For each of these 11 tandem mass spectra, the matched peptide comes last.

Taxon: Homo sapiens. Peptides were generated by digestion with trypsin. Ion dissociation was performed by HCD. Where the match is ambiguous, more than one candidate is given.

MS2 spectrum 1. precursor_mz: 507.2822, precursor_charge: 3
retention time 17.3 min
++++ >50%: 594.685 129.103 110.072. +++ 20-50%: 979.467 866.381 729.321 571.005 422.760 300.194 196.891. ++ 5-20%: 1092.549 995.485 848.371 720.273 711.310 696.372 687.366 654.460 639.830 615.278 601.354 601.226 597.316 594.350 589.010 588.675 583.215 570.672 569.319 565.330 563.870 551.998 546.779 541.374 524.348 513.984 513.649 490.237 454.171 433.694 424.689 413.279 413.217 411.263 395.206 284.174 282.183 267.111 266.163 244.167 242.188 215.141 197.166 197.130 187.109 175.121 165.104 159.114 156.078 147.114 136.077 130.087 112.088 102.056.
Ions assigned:
129.103 → y1-H2O
110.072 → imm(H)
866.381 → y7
729.321 → y6
300.194 → LSV internal
979.467 → y8
639.830 → y11^2+
147.114 → y1
433.694 → y7^2+
282.183 → LSV-H2O internal
130.087 → y1-NH3
284.174 → y2
615.278 → y5
696.372 → y12^2+
848.371 → y7-H2O
413.279 → LSVL internal
1092.549 → y9
654.460 → b6
413.217 → y3
395.206 → y3-H2O
454.171 → HNSD internal
266.163 → y2-H2O
102.056 → imm(E)
546.779 → y9^2+
490.237 → y8^2+
242.188 → b2
424.689 → y7-H2O^2+
711.310 → y6-H2O
687.366 → b12^2+
541.374 → b5
524.348 → b5-NH3
411.263 → b4-NH3
Possible sequences:
1. KLSVLIHNSDEHK 0.99
Modifications: none; Theoretical neutral mass: 1518.8154 Da; Protein match: Structural maintenance of chromosomes protein 4 (SMC4, Q9NTJ3)

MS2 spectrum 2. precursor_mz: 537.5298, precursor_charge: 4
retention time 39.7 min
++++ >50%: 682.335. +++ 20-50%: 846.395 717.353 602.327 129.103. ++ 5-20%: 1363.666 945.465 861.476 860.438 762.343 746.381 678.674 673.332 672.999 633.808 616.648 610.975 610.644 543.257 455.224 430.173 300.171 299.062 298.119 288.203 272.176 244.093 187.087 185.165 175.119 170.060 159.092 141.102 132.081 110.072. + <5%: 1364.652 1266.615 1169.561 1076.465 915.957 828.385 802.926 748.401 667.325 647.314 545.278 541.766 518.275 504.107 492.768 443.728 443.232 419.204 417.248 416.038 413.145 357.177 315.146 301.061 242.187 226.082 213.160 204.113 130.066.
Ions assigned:
682.335 → y12^2+
846.395 → y7
602.327 → y5
717.353 → y6
159.092 → imm(W)
272.176 → a2
288.203 → y2
300.171 → b2
945.465 → y8
678.674 → y17^3+
633.808 → y11^2+
673.332 → y12-H2O^2+
860.438 → y15^2+
175.119 → y1
430.173 → WQD internal
616.648 → y16^3+
543.257 → b4
110.072 → imm(H)
244.093 → QD internal
455.224 → y12^3+
746.381 → y13^2+
1363.666 → y12
419.204 → PPSH internal
315.146 → WQ internal
357.177 → QDL internal
647.314 → PPSHVE internal
541.766 → y9^2+
828.385 → y7-H2O
802.926 → y14^2+
518.275 → PPSHV internal
417.248 → y3
915.957 → y16-NH3^2+
242.187 → LK internal
1266.615 → y11
1169.561 → y10
Possible sequences:
1. LWQDLKPPSHVEN[+0.9840]GQELR 0.99
Modifications: deamidation on N13; Theoretical neutral mass: 2146.0807 Da; Protein match: Putative uncharacterized protein IRX2-DT (IRX2-DT, Q86SI9)

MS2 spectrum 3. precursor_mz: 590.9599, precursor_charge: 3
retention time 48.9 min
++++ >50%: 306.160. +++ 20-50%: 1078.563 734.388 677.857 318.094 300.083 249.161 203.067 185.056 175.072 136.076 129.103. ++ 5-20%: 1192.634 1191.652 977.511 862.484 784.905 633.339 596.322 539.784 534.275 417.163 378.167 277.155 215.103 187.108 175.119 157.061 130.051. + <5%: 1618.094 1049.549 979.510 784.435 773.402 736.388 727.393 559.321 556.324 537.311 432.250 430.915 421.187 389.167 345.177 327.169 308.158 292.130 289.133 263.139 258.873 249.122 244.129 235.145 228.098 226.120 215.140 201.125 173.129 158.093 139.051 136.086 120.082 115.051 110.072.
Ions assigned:
306.160 → y2
136.076 → imm(Y)
175.072 → a2
300.083 → b3-H2O
318.094 → b3
1078.563 → y9
734.388 → y6
185.056 → b2-H2O
249.161 → YI-CO internal
677.857 → y11^2+
203.067 → b2
633.339 → y5
534.275 → y4
862.484 → y7
977.511 → y8
596.322 → y10^2+
187.108 → DV-CO internal
539.784 → y9^2+
784.905 → y13^2+
378.167 → DVY internal
175.119 → y1
277.155 → YI internal
215.103 → DV internal
1191.652 → y10
417.163 → b4
263.139 → VY internal
421.187 → y3
389.167 → a4
345.177 → TDK internal
235.145 → VY-CO internal
727.393 → y12^2+
327.169 → TDK-H2O internal
289.133 → y2-NH3
244.129 → DK internal
201.125 → TV internal
173.129 → TV-CO internal
158.093 → y1-NH3
215.140 → IT internal
Possible sequences:
1. DSDVYITDKTVLDMR 0.99
Modifications: none; Theoretical neutral mass: 1769.8506 Da

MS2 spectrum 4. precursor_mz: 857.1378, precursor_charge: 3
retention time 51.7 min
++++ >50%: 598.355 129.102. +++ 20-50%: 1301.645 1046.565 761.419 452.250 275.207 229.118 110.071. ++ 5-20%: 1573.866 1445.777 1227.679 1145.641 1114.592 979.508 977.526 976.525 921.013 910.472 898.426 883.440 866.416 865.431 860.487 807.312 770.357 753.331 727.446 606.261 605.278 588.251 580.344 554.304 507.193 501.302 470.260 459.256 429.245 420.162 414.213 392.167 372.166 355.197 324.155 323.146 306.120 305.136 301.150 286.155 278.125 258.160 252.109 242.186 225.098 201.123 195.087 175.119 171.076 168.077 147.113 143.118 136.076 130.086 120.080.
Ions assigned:
598.355 → y5
129.102 → y1-H2O
452.250 → PPEK internal
110.071 → imm(H)
761.419 → y6
1046.565 → y8
275.207 → y2
753.331 → b7-NH3
147.113 → y1
323.146 → b3
501.302 → y4
136.076 → imm(Y)
324.155 → PPE internal
1445.777 → y12
420.162 → b4-NH3
507.193 → b5-NH3
355.197 → PEK internal
977.526 → b17-H2O^2+
306.120 → b3-NH3
860.487 → y7
580.344 → y5-H2O
866.416 → b8-NH3
1145.641 → y9
865.431 → b8-H2O
606.261 → b6-NH3
252.109 → HN internal
554.304 → b10-NH3^2+
883.440 → b8
770.357 → b7
120.080 → imm(F)
305.136 → b3-H2O
301.150 → NSV internal
130.086 → y1-NH3
429.245 → KGDK internal
1573.866 → y13
168.077 → b2-H2O
605.278 → b6-H2O
286.155 → VW internal
195.087 → GH internal
258.160 → VW-CO internal
242.186 → IK internal
Possible sequences:
1. QGHNSVFLIKGDKVWVYPPEKK 0.99
Modifications: none; Theoretical neutral mass: 2568.3853 Da; Protein match: Hemopexin (HPX, P02790)

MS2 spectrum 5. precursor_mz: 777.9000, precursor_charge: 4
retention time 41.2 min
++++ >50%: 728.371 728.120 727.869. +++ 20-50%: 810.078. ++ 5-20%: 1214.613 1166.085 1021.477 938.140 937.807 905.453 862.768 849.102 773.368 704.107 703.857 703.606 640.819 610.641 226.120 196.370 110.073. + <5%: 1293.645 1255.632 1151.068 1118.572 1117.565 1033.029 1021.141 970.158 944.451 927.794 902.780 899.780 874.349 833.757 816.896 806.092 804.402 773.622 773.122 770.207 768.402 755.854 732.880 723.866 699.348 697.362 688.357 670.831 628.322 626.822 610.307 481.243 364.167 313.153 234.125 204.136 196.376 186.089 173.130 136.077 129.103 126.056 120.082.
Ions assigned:
728.120 → y27^4+ iso1
728.371 → y27^4+ iso2
727.869 → y27^4+
810.078 → y22^3+
938.140 → y26^3+ iso1
704.107 → y26^4+ iso2
703.606 → y26^4+
703.857 → y26^4+ iso1
862.768 → y24^3+
1214.613 → y22^2+
1166.085 → y21^2+
905.453 → y25^3+
937.807 → y26^3+
129.103 → y1-H2O
136.077 → imm(Y)
364.167 → y3
204.136 → y2
1293.645 → y24^2+
833.757 → y23^3+
1117.565 → y20^2+
173.130 → a2
970.158 → y27^3+
Possible sequences:
1. LSPPQSAPPAGPPPRPRPPAPYIC[+57.0215]NEC[+57.0215]GK 0.90
Modifications: carbamidomethylation on C24 and carbamidomethylation on C27; Theoretical neutral mass: 3107.5433 Da; Protein match: Zinc finger protein 787 (ZNF787, Q6DD87)

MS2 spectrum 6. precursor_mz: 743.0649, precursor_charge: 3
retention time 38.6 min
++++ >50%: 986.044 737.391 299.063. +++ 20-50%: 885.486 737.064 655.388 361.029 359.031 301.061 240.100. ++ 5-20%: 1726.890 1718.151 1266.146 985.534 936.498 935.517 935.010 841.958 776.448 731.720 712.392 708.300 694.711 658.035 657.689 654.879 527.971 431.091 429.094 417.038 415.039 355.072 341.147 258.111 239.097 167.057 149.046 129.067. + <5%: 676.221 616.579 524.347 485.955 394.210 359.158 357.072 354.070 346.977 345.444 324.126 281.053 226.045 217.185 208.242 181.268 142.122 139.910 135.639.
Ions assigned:
737.391 → precursor-NH3^3+
885.486 → y15^2+
737.064 → precursor-H2O^3+
240.100 → b2-H2O
935.517 → y16^2+ iso1
341.147 → b3-H2O
985.534 → y17^2+
258.111 → b2
712.392 → y12^2+
654.879 → y11^2+
935.010 → y16^2+
776.448 → y13^2+
841.958 → y14^2+
359.158 → b3
Possible sequences:
1. EQTVSMKDNVRPLQQLGQR 0.90
Modifications: none; Theoretical neutral mass: 2226.1539 Da; Protein match: Carbonic anhydrase 4 (CA4, P22748)

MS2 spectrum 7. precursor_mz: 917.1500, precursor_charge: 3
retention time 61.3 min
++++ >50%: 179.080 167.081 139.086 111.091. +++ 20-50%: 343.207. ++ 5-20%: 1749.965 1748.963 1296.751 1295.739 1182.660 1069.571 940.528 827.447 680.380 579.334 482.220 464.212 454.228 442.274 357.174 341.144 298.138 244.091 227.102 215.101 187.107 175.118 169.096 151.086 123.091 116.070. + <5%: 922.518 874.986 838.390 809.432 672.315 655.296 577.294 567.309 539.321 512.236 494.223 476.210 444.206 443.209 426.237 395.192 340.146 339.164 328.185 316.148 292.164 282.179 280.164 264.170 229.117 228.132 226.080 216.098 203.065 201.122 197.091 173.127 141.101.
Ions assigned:
343.207 → y3
341.144 → PEN internal
680.380 → y6
1749.965 → y15 iso1
940.528 → y8
827.447 → y7
1069.571 → y9
442.274 → y4
1748.963 → y15
175.118 → y1
454.228 → NELP internal
357.174 → INE internal
1296.751 → y11 iso1
1295.739 → y11
1182.660 → y10
579.334 → y5
228.132 → AVG internal
874.986 → y15^2+
567.309 → PENIL internal
339.164 → INE-H2O internal
922.518 → y8-H2O
809.432 → y7-H2O
Possible sequences:
1. [+43.0058]-M[+15.9949]AVGNINELPENILLELFTHVPAR 0.90
Modifications: carbamylation on the N-terminus and oxidation on M1; Theoretical neutral mass: 2748.4269 Da; Protein match: F-box only protein 44 (FBXO44, Q9H4M3)

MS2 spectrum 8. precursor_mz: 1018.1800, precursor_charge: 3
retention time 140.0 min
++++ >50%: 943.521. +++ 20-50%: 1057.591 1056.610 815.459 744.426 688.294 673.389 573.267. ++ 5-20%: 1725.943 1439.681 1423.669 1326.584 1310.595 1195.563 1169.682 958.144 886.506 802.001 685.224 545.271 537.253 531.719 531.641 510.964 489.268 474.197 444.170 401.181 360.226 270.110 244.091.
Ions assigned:
943.521 → y11
573.267 → b5
744.426 → y8
815.459 → y9
1056.610 → y12
673.389 → y7
688.294 → b6
474.197 → b4
886.506 → y10
489.268 → y5
545.271 → a5
244.091 → EN internal
401.181 → WVD internal
360.226 → y4
270.110 → b3-H2O
1725.943 → y18
444.170 → AENE internal
1439.681 → b13
1326.584 → b12
1169.682 → y13
Possible sequences:
1. GTEWVDPEDPTVIAENELLGAAAAIEAAAK at M+1 0.90
Modifications: none; Theoretical neutral mass: 3050.5084 Da; Protein match: Talin-1 (TLN1, Q9Y490)

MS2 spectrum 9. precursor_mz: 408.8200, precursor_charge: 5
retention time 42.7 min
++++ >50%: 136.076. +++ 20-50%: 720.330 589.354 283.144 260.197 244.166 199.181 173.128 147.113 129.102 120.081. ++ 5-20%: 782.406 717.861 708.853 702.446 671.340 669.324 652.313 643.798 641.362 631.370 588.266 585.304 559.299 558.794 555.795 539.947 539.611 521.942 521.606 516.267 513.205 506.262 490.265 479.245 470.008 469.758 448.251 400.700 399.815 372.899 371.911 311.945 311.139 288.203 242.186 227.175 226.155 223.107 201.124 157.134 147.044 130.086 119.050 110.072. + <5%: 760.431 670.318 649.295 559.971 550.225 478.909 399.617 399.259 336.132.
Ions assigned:
136.076 → imm(Y)
129.102 → y1-H2O
260.197 → y2
120.081 → imm(F)
147.113 → y1
717.861 → y12^2+
110.072 → imm(H)
559.299 → y14^3+
708.853 → y12-H2O^2+
521.942 → y13^3+ iso1
130.086 → y1-NH3
521.606 → y13^3+
490.265 → y8^2+
479.245 → y12^3+ iso1
242.186 → y2-H2O
558.794 → y9^2+
223.107 → a2
550.225 → YRDD internal
478.909 → y12^3+
Possible sequences:
1. YSLIKGNFHAVYRDDLK at M+1 0.90
Modifications: none; Theoretical neutral mass: 2038.0636 Da; Protein match: Protein S100-A8 (S100A8, P05109)

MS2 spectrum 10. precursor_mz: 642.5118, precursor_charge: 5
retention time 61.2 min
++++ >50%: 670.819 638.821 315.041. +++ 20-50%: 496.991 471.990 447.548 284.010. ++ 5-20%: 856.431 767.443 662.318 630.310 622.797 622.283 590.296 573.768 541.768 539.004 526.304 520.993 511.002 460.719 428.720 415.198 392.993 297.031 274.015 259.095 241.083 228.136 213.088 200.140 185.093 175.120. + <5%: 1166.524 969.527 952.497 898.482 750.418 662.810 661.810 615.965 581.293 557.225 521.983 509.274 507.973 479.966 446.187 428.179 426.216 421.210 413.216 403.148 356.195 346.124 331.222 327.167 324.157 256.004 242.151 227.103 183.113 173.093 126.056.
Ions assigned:
670.819 → y11^2+
638.821 → y11-CH4SO^2+
447.548 → y11^3+
573.768 → y9^2+
200.140 → a2
541.768 → y9-CH4SO^2+
175.120 → y1
428.720 → y7-CH4SO^2+
415.198 → y10^3+
767.443 → b7
228.136 → b2
460.719 → y7^2+
856.431 → y7-CH4SO
526.304 → b5
509.274 → b5-NH3
750.418 → b7-NH3
898.482 → b8
969.527 → b9
952.497 → b9-NH3
324.157 → PPE internal
331.222 → y2
356.195 → b3
661.810 → y11-H2O^2+
403.148 → GSEE internal
346.124 → SEE internal
413.216 → b4
421.210 → PPPE internal
Possible sequences:
1. NLQGLLQMAITAGSEEPDPPPEPM[+15.9949]SEERR 0.90
Modifications: oxidation on M24; Theoretical neutral mass: 3207.5176 Da; Protein match: Hsp70-binding protein 1 (HSPBP1, Q9NZL4)

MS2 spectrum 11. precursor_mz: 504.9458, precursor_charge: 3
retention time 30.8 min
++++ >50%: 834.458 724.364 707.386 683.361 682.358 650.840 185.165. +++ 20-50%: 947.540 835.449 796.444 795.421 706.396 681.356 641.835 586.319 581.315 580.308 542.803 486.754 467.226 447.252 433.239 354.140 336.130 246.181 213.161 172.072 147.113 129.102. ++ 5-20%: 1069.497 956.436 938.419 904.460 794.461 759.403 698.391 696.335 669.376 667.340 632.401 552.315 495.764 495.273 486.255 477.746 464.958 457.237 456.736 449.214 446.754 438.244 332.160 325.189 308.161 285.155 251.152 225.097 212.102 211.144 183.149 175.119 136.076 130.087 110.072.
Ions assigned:
185.165 → a2
707.386 → y13^2+
834.458 → y8
650.840 → y12^2+
586.319 → y11^2+
641.835 → y12-H2O^2+
147.113 → y1
542.803 → y10^2+
213.161 → b2
947.540 → y9
354.140 → Q[+0.9840]SH internal
246.181 → y2
467.226 → LQ[+0.9840]SH internal
129.102 → y1-H2O
336.130 → Q[+0.9840]SH-H2O internal
110.072 → imm(H)
130.087 → y1-NH3
632.401 → y6
Possible sequences:
1. VLQ[+0.9840]SHISDTSVVVK 0.99
Modifications: deamidation on Q3; Theoretical neutral mass: 1511.8195 Da